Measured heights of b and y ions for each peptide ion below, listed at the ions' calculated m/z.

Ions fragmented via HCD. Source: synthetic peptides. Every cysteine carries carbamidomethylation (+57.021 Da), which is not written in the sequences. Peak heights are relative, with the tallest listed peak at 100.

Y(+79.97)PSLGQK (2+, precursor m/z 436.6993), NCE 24
726.286 <6%>[b6] 629.362 <58%>[y6]
598.227 <3%>[b5] 541.206 <4%>[b4]
532.309 <100%>[y5] 445.277 <22%>[y4]
428.122 <15%>[b3] 341.090 <74%>[b2]
332.193 <43%>[y3] 315.184 <97%>[y6^2]
275.171 <4%>[y2] 266.658 <1%>[y5^2]
147.113 <12%>[y1]

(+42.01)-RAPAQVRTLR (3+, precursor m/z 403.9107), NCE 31
665.373 <4%>[b6] 566.305 <30%>[b5]
518.307 <27%>[b9^2] 506.307 <100%>[y9^2]
470.788 <93%>[y8^2] 461.764 <18%>[b8^2]
438.246 <52%>[b4] 422.262 <16%>[y7^2]
411.241 <16%>[b7^2] 389.251 <40%>[y3]
386.743 <3%>[y6^2] 322.714 <4%>[y5^2]
288.203 <8%>[y2] 283.656 <6%>[b5^2]
270.156 <45%>[b2] 219.627 <5%>[b4^2]
199.119 <23%>[b1] 195.129 <2%>[y3^2]
184.108 <6%>[b3^2] 175.119 <35%>[y1]

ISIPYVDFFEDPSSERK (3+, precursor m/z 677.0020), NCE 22
958.457 <9%>[y16^2] 914.941 <8%>[y15^2]
858.399 <100%>[y14^2] 809.873 <3%>[y13^2]
728.341 <1%>[y12^2] 703.373 <4%>[y6]
352.190 <3%>[y6^2] 314.207 <3%>[b3]
201.123 <8%>[b2]

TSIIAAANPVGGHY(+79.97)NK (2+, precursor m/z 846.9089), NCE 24
1391.647 <14%>[y13] 1278.563 <57%>[y12]
1207.526 <55%>[y11] 1136.488 <59%>[y10]
1065.451 <68%>[y9] 951.408 <100%>[y8]
854.356 <4%>[y7] 796.385 <6%>[y15^2]
755.287 <37%>[y6] 752.869 <18%>[y14^2]
742.409 <19%>[b8] 698.266 <12%>[y5]
696.327 <44%>[y13^2] 641.244 <2%>[y4]
639.785 <31%>[y12^2] 628.366 <21%>[b7]
604.266 <8%>[y11^2] 557.329 <19%>[b6]
504.185 <10%>[y3] 486.292 <19%>[b5]
415.255 <27%>[b4] 302.171 <36%>[b3]
261.156 <3%>[y2] 189.087 <3%>[b2]
147.113 <7%>[y1]

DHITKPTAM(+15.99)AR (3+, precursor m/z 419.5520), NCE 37
662.329 <18%>[y6] 571.311 <4%>[y10^2]
565.276 <14%>[y5] 467.225 <4%>[b4]
464.229 <8%>[y4] 366.177 <21%>[b3]
331.668 <8%>[y6^2] 253.093 <100%>[b2]
246.156 <6%>[y2] 175.119 <19%>[y1]

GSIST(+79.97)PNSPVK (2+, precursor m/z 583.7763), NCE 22
1022.492 <4%>[y9] 1020.440 <8%>[b10]
909.408 <100%>[y8] 822.376 <19%>[y7]
641.362 <51%>[y6] 555.266 <8%>[y10^2]
511.750 <50%>[y9^2] 455.208 <13%>[y8^2]
430.266 <5%>[y4] 345.177 <16%>[b4]
343.234 <12%>[y3] 258.145 <11%>[b3]
147.113 <12%>[y1] 145.061 <3%>[b2]

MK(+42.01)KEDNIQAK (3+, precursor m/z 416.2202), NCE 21
901.445 <4%>[b7] 817.405 <2%>[y7]
788.361 <6%>[b6] 674.318 <5%>[b5]
573.336 <11%>[y5] 558.306 <100%>[y9^2]
550.774 <6%>[b9^2] 515.255 <6%>[b8^2]
473.254 <37%>[y8^2] 459.293 <21%>[y4]
451.226 <7%>[b7^2] 394.684 <6%>[b6^2]
346.208 <18%>[y3] 337.663 <17%>[b5^2]
302.153 <11%>[b2] 218.150 <9%>[y2]
147.113 <7%>[y1]

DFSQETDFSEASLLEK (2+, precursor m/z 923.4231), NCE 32
1583.744 <6%>[y14] 1496.712 <3%>[y13]
1368.653 <53%>[y12] 1239.610 <79%>[y11]
1138.563 <51%>[y10] 1023.536 <56%>[y9]
970.379 <2%>[b8] 876.467 <72%>[y8]
823.310 <3%>[b7] 789.435 <35%>[y7]
708.284 <8%>[b6] 660.393 <57%>[y6]
607.236 <21%>[b5] 589.356 <56%>[y5]
502.324 <33%>[y4] 478.193 <11%>[b4]
389.239 <50%>[y3] 350.135 <27%>[b3]
276.155 <39%>[y2] 263.103 <100%>[b2]
147.113 <27%>[y1]

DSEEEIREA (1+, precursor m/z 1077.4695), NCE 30
988.422 <10%>[b8] 962.443 <100%>[y8]
875.411 <3%>[y7] 859.379 <18%>[b7]
746.368 <26%>[y6] 703.278 <4%>[b6]
617.325 <15%>[y5] 590.194 <23%>[b5]
488.283 <48%>[y4] 461.151 <12%>[b4]
375.199 <6%>[y3] 332.109 <5%>[b3]
203.066 <2%>[b2]

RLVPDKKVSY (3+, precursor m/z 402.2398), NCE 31
836.451 <9%>[y7] 739.398 <12%>[y6]
709.436 <13%>[b6] 624.372 <12%>[y5]
581.341 <46%>[b5] 524.805 <4%>[y9^2]
512.319 <19%>[b9^2] 496.277 <17%>[y4]
468.803 <26%>[b8^2] 419.269 <12%>[b7^2]
418.729 <28%>[y7^2] 369.261 <100%>[b3]
368.182 <2%>[y3] 312.689 <9%>[y5^2]
270.192 <63%>[b2] 269.113 <17%>[y2]
233.660 <1%>[b4^2] 182.081 <41%>[y1]

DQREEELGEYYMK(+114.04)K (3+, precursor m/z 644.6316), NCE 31
1412.596 <2%>[b11] 1249.533 <10%>[b10]
1145.566 <3%>[y8] 1086.470 <55%>[b9]
1032.482 <37%>[y7] 975.460 <17%>[y6]
957.427 <41%>[b8] 900.406 <37%>[b7]
893.391 <2%>[b13^2] 846.418 <59%>[y5]
844.901 <3%>[y12^2] 787.322 <100%>[b6]
683.354 <80%>[y4] 658.279 <20%>[b5]
573.287 <2%>[y8^2] 543.739 <3%>[b9^2]
529.237 <4%>[b4] 520.291 <58%>[y3]
516.745 <5%>[y7^2] 488.234 <3%>[y6^2]
479.217 <13%>[b8^2] 450.707 <7%>[b7^2]
423.713 <13%>[y5^2] 400.194 <4%>[b3]
394.164 <11%>[b6^2] 389.251 <34%>[y2]
342.181 <6%>[y4^2] 329.643 <3%>[b5^2]
265.122 <4%>[b4^2] 244.093 <3%>[b2]
147.113 <8%>[y1]

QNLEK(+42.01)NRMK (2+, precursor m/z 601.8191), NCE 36
1074.572 <67%>[y8] 1056.526 <14%>[b8]
960.530 <96%>[y7] 847.445 <100%>[y6]
718.403 <49%>[y5] 548.297 <33%>[y4]
243.109 <15%>[b2] 147.113 <54%>[y1]

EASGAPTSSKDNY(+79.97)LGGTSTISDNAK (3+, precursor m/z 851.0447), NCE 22
1176.024 <11%>[y23^2] 1167.492 <1%>[b23^2]
1163.590 <5%>[y12] 1132.508 <6%>[y22^2]
1110.471 <1%>[b22^2] 1103.997 <5%>[y21^2]
1068.478 <100%>[y20^2] 1050.506 <29%>[y11]
1019.952 <3%>[y19^2] 1009.441 <2%>[b20^2]
993.485 <9%>[y10] 969.428 <4%>[y18^2]
936.463 <5%>[y9] 925.912 <3%>[y17^2]
902.375 <2%>[b18^2] 882.396 <1%>[y16^2]
858.859 <6%>[b17^2] 835.416 <15%>[y8]
808.335 <3%>[b16^2] 779.825 <5%>[b15^2]
751.314 <10%>[b14^2] 748.384 <7%>[y7]
701.310 <1%>[b8] 694.772 <13%>[b13^2]
647.336 <7%>[y6] 614.278 <1%>[b7]
582.299 <5%>[y12^2] 534.252 <8%>[y5]
525.757 <2%>[y11^2] 447.220 <2%>[y4]
416.178 <21%>[b5] 345.140 <2%>[b4]
332.193 <2%>[y3] 288.119 <2%>[b3]
201.087 <4%>[b2]

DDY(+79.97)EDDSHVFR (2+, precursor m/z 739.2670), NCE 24
1303.415 <25%>[b10] 1247.473 <8%>[y9]
1156.347 <30%>[b9] 1057.278 <35%>[b8]
1004.443 <49%>[y8] 875.401 <76%>[y7]
833.187 <16%>[b6] 760.374 <45%>[y6]
718.160 <17%>[b5] 681.754 <47%>[y10^2]
645.347 <59%>[y5] 624.240 <100%>[y9^2]
603.133 <27%>[b4] 558.315 <29%>[y4]
474.091 <50%>[b3] 421.256 <38%>[y3]
322.187 <94%>[y2] 231.061 <8%>[b2]
175.119 <49%>[y1]